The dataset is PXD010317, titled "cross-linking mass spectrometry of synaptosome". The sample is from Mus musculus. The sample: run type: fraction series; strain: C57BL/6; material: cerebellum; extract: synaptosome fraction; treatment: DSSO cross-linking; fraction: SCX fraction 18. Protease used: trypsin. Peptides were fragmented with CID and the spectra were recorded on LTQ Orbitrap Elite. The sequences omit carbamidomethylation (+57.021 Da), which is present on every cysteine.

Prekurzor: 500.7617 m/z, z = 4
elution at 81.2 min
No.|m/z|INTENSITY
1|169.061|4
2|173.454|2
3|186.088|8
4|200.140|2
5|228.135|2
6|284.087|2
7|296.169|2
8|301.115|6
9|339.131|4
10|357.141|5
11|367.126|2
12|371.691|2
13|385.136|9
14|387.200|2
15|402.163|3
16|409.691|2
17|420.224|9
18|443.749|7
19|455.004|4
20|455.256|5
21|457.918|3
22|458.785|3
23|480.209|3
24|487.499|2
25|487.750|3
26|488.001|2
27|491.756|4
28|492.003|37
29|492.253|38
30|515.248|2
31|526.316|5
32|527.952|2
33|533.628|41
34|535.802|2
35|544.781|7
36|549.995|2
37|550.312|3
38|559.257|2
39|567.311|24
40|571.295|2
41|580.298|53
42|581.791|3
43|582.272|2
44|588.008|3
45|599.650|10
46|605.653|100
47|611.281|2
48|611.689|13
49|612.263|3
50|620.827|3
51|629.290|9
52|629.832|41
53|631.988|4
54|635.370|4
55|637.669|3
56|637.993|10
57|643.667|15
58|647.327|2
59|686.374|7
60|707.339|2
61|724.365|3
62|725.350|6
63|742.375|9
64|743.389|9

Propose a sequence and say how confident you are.
ANDTLNIVASDHRPFTTK
Confidence: very high

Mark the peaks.
b2-NH3+ = 169.061, b2+ = 186.088, LN-CO internal = 200.140, LN internal = 228.135, b3-NH3+ = 284.087, y7+++ = 296.169, b3+ = 301.115, b4-NH3+ = 385.136, y10+++ = 387.200, b4+ = 402.163, y11+++ = 420.224, y7++ = 443.749, y12+++ = 457.918, y8-H2O++ = 492.253, b5+ = 515.248, y14+++ = 533.628, y9++ = 544.781, y15+++ = 567.311, y10-H2O++ = 571.295, y10++ = 580.298, y16+++ = 605.653, b6-H2O+ = 611.281, b6-NH3+ = 612.263, y11-H2O++ = 620.827, b6+ = 629.290, y11++ = 629.832, y17+++ = 643.667, y12++ = 686.374, b7-H2O+ = 724.365, b7-NH3+ = 725.350, b7+ = 742.375, y13++ = 743.389

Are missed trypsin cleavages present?
None.

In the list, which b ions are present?
b2, b3, b4, b5, b6 and b7.

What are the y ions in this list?
y7, y9, y10, y11, y12, y13, y14, y15, y16 and y17.